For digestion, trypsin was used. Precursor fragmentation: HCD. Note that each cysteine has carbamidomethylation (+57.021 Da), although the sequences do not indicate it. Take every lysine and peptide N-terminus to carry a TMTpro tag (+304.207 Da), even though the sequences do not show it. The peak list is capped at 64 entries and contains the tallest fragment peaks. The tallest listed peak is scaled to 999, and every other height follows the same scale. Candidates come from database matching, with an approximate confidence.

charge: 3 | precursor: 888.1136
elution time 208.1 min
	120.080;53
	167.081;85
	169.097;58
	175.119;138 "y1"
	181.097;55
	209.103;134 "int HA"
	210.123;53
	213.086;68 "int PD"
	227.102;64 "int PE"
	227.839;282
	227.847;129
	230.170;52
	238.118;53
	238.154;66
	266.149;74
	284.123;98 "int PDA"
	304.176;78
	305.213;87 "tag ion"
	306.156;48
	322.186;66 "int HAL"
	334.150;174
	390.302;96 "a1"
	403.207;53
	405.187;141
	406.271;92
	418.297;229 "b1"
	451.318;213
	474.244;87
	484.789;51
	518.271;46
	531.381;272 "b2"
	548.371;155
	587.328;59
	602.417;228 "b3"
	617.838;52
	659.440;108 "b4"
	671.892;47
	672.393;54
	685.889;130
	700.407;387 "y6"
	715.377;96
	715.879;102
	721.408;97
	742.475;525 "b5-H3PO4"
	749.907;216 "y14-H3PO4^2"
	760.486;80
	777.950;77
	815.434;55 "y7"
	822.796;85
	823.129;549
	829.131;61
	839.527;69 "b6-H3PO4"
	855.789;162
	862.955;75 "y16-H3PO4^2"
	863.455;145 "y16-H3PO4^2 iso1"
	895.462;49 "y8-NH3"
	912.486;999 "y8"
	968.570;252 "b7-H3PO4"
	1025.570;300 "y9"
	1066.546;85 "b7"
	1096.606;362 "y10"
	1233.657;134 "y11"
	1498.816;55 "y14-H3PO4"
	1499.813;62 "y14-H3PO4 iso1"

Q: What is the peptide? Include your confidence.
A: LLAGT[+79.9663]PEPS[+79.9663]VHALPDALNNLR (confidence 0.99)